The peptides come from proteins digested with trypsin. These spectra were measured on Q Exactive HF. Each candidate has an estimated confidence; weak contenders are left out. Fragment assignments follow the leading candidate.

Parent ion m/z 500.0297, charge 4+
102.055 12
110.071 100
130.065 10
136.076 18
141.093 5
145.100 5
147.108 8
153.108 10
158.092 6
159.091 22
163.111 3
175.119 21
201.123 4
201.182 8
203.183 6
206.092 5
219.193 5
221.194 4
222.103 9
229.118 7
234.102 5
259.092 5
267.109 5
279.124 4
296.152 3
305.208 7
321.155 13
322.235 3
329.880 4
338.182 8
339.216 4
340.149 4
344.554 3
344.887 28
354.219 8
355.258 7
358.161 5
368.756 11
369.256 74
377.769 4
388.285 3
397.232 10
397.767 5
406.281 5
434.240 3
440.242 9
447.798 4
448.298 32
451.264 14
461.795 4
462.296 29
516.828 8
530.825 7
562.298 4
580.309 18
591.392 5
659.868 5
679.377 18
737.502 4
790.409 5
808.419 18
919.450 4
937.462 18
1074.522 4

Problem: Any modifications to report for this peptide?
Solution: Yes, list an iTRAQ 8-plex tag on the N-terminus and an iTRAQ 8-plex tag on K1.

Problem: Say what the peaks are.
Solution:
| m/z | ion |
|---|---|
| 175.119 | y(1) |
| 338.182 | y(2) |
| 451.264 | y(3) |
| 580.309 | y(4) |
| 679.377 | y(5) |
| 808.419 | y(6) |
| 937.462 | y(7) |
| 1074.522 | y(8) |
| 737.502 | b(1) |
| 369.256 | b(1)^2 |
| 462.296 | b(2)^2 |
| 530.825 | b(3)^2 |
| 354.219 | b(3)^3 |
| 397.232 | b(4)^3 |
| 659.868 | b(5)^2 |
| 440.242 | b(5)^3 |
| 158.092 | y(1)-NH3 |
| 321.155 | y(2)-NH3 |
| 434.240 | y(3)-NH3 |
| 562.298 | y(4)-H2O |
| 790.409 | y(6)-H2O |
| 919.450 | y(7)-H2O |
| 201.123 | internal EV-CO |
| 229.118 | internal EV |
| 259.092 | internal EE |
| 267.109 | internal HE |
| 340.149 | internal EEV-H2O |
| 358.161 | internal EEV |
| 102.055 | imm(E) |
| 110.071 | imm(H) |
| 136.076 | imm(Y) |
| 159.091 | imm(W) |

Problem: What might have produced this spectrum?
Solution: [+304.2054]-K[+304.2054]WHEEVEIYR
P(correct): 0.99